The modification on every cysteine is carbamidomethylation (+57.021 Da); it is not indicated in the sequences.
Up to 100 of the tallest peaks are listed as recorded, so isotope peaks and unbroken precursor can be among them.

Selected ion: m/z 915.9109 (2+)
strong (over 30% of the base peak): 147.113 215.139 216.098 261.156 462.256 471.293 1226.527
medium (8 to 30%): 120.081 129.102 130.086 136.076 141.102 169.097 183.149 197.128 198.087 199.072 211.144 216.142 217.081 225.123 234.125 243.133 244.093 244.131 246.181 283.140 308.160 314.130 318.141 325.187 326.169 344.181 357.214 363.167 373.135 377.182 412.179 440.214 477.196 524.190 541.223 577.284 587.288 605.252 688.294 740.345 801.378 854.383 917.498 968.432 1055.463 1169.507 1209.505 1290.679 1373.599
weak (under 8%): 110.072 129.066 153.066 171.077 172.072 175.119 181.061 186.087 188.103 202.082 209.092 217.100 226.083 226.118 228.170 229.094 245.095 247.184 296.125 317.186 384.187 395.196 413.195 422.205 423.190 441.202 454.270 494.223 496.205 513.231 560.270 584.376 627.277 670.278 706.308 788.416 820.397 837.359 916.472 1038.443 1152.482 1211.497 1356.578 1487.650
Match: ELTNFGNSNNYDSEVK
How sure: 99%
PTMs: none | Explained intensity: 54% | Neutral mass: 1829.807 Da
What each peak is:
* 215.14 = a(2)
* 1226.53 = y(11)
* 216.10 = int(TN)
* 462.26 = y(4)
* 147.11 = y(1)
* 326.17 = b(3)-H2O
* 1055.46 = y(9)
* 577.28 = y(5)
* 129.10 = y(1)-H2O
* 246.18 = y(2)
* 243.13 = b(2)
* 120.08 = Imm-F
* 225.12 = b(2)-H2O
* 1373.60 = y(12)
* 854.38 = y(7)
* 130.09 = y(1)-NH3
* 740.35 = y(6)
* 1169.51 = y(10)
* 968.43 = y(8)
* 1209.51 = y(11)-NH3
* 605.25 = y(11)-NH3 2+
* 587.29 = b(5)-H2O
* 198.09 = int(TN-H2O)
* 344.18 = b(3)
* 216.14 = a(2) iso1
* 199.07 = int(SE-H2O)
* 357.21 = y(3)-H2O
* 136.08 = Imm-Y
* 440.21 = b(4)-H2O
* 363.17 = int(TNF)
* 217.08 = int(SE)
* 217.10 = int(TN) iso1
* 1152.48 = y(10)-NH3
* 1038.44 = y(9)-NH3
* 188.10 = int(TN-CO)
* 1487.65 = y(13)
* 441.20 = b(4)-NH3
* 1356.58 = y(12)-NH3
* 202.08 = int(NS)
* 247.18 = y(2) iso1
* 172.07 = int(GN)
* 228.17 = y(2)-H2O
* 837.36 = y(7)-NH3
* 229.09 = int(NN)

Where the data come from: Species listed for the study: Spodoptera frugiperda and Trichoplusia ni. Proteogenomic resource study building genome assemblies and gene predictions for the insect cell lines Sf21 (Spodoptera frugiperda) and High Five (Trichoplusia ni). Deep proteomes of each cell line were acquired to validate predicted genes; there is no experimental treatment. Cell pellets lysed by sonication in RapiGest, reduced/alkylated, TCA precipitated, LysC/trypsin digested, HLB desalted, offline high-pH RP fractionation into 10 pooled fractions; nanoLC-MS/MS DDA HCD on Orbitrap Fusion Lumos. Sample details: strain: Sf21; material: cells; extract: tryptic peptides, high pH reversed-phase prefractionated; method: MaxQuant Andromeda peak list, HCD FTMS. Proteins were cut into peptides with trypsin. Fragment peaks have been charge-reduced to 1+ wherever their charge could be determined.